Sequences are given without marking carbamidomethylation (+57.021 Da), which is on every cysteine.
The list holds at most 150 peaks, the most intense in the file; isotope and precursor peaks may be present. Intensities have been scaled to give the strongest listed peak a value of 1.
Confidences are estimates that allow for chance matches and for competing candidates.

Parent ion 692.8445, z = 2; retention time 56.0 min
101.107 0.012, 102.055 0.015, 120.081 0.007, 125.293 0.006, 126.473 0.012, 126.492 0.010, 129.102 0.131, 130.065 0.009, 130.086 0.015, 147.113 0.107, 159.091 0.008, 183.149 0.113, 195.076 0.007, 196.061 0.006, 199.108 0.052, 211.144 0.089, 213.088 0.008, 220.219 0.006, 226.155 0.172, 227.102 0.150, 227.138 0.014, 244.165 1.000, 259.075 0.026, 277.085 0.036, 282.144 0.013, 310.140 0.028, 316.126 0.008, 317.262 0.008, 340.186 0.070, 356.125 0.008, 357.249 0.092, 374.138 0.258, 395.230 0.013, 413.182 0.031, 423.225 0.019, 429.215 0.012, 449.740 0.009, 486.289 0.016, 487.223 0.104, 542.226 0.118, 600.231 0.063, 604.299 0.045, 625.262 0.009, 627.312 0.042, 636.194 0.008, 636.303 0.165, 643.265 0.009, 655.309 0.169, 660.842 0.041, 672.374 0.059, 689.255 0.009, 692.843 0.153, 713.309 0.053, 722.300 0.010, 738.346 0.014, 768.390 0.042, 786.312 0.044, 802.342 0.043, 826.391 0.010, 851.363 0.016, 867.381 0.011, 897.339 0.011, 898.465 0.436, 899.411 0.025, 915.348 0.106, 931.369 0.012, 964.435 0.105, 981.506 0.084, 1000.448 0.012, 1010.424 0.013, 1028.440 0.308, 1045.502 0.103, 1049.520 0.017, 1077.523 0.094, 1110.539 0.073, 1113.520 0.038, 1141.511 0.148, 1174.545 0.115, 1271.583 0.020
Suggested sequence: LPEM[+15.9949]PEWEIPK
Match probability: 99%
Mods: oxidation on M4; Error: +0.0 ppm; Share of listed intensity explained: 90%; Backbone bonds with an ion: 9 of 10; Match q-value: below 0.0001; Source protein: DUF676 domain-containing protein (SMACR_07853, A0A8S8ZFI6); Organism: Sordaria macrospora; Measured neutral mass: 1383.674 Da; Residues whose order the peaks leave open: P5-E6
Fragment assignments: Imm-K = 101.11; Imm-E = 102.06; y1-18 = 129.10; y1-17 = 130.09; y1 = 147.11; Imm-W = 159.09; a2 = 183.15; PE-28 internal = 199.11; b2 = 211.14; y2-18 = 226.16; PE internal = 227.10; y2-17 = 227.14; y2 = 244.17; EM[+15.9949]-18 internal = 259.08; EM[+15.9949] internal = 277.09; b3 = 340.19; PEM[+15.9949]-18 internal = 356.13; y3 = 357.25; PEM[+15.9949] internal = 374.14; PEW internal = 413.18; b4-64 = 423.23; WEI internal = 429.22; y7(2+) = 449.74; y4 = 486.29; b4 = 487.22; PEWE internal = 542.23; PEM[+15.9949]PE internal = 600.23; y10-64(2+) = 604.30; y10(2+) = 636.30; PEWEI internal = 655.31; precursor-64(2+) = 660.84; y5 = 672.37; precursor(2+) = 692.84; b6 = 713.31; PEM[+15.9949]PEW internal = 786.31; y7 = 898.47; b8-64 = 964.44; y8-64 = 981.51; a8 = 1000.45; b8-18 = 1010.42; b8 = 1028.44; y8 = 1045.50; b9-64 = 1077.52; y9-64 = 1110.54; b9 = 1141.51; y9 = 1174.55; y10 = 1271.58

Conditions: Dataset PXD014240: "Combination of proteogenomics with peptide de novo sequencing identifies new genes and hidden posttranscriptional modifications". Organism(s): Sordaria macrospora. Sample details: strain: R19027 (wild type); genotype: wild type; genome: PRJNA391581; material: mycelium; time: 7 days; medium: BMM liquid medium; method: trypsin digestion, pH 8. Digestion was done with trypsin.